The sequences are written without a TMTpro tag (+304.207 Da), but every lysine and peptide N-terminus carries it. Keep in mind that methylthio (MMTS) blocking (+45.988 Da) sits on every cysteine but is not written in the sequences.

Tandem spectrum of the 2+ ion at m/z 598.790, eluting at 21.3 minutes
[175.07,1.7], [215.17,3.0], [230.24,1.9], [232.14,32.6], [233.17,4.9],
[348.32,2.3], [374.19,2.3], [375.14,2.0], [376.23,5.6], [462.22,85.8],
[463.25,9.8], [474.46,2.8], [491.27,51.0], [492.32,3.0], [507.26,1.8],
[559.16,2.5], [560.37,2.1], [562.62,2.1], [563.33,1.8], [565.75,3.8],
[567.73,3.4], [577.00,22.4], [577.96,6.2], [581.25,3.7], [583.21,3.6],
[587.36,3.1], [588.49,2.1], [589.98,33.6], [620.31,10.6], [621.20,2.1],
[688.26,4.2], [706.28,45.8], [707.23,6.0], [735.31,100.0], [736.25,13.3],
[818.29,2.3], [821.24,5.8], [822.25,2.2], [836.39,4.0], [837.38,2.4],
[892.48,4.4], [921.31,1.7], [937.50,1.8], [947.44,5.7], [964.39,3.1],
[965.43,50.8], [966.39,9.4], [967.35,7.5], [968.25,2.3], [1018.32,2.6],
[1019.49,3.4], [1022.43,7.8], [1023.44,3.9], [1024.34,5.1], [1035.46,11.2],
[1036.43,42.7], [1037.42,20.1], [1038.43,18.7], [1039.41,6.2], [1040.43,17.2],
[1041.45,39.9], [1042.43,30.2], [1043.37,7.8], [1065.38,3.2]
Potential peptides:
  ADEDTEGR - almost certain
Modified residues: only the fixed ones
Calculated monoisotopic mass: 1195.5641 Da
Neutral mass: 1195.565 Da
Peaks accounted for:
ion	m/z
y(1)	175.07
y(2)-NH3	215.17
y(2)	232.14
a(1)	348.32
b(1)	376.23
y(4)	462.22
b(2)	491.27
b(2)+i	492.32
y(5)-H2O	559.16
precursor-H2O^2	589.98
b(3)	620.31
b(3)+i	621.20
y(6)-H2O	688.26
y(6)	706.28
y(6)+i	707.23
b(4)	735.31
b(4)+i	736.25
b(5)-H2O	818.29
y(7)	821.24
y(7)+i	822.25
b(5)	836.39
b(5)+i	837.38
b(6)-H2O	947.44
b(6)	965.43
b(6)+i	966.39
b(7)	1022.43
b(7)+i	1023.44

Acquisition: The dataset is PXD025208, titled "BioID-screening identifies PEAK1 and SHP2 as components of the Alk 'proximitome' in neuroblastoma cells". Species: Homo sapiens. Proteolysis: trypsin. Fragmentation: CID; instrument: Orbitrap Fusion Lumos. Fragments were measured at unit resolution, so match them within 0.5 m/z.